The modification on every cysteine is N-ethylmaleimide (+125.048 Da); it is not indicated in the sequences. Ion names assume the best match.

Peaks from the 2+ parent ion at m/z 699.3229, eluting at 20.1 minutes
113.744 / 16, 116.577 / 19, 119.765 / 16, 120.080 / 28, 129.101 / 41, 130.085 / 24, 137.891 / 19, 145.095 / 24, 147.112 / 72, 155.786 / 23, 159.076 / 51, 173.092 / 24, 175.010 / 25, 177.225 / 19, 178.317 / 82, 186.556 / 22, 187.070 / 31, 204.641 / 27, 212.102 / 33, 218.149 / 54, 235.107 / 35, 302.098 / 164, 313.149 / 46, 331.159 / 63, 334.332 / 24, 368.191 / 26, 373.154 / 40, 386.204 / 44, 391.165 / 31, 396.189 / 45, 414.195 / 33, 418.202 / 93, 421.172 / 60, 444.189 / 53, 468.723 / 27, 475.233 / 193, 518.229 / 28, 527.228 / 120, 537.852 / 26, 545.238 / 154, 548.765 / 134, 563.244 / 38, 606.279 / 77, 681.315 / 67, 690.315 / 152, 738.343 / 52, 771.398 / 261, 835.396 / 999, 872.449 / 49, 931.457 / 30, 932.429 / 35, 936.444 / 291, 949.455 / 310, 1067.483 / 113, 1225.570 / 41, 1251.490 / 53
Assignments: 147.11 y1 +K | 218.15 y2 +A | 681.32 y7 | 738.34 y8 +G | 835.40 y9 +P | 418.20 y9 2+ | 936.44 y10 +T | 468.72 y10 2+ | 1067.48 y11 +M | 173.09 b2 +AT | 331.16 b4 +GT | 563.24 b6 +MT | 129.10 y1-H2O | 130.09 y1-NH3 | 771.40 y9-CH4SO | 386.20 y9-CH4SO 2+ | 872.45 y10-CH4SO | 212.10 b3-H2O | 313.15 b4-H2O | 444.19 b5-H2O | 545.24 b6-H2O | 145.10 a2 | 690.32 p-H2O 2+ | 159.08 internal TG | 391.17 internal TGTM
Hits:
- ATGTMTPGGSTM(ox)AAK [99%]
Molecular formula: C55H96N16O22S2; Monoisotopic mass: 1396.6327 Da; Backbone bonds with an ion: 8 of 14; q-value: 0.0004; Observed mass: 1396.631 Da; Order taken from the database: A1-T2, G3-T4, G9-A13

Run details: The study covers Yarrowia lipolytica and Rhodotorula toruloides. Sample conditions: strain: IFO0880; material: cells; method: label-free data-dependent acquisition, Orbitrap Fusion Lumos. Protease: trypsin. Fragmentation was done with HCD.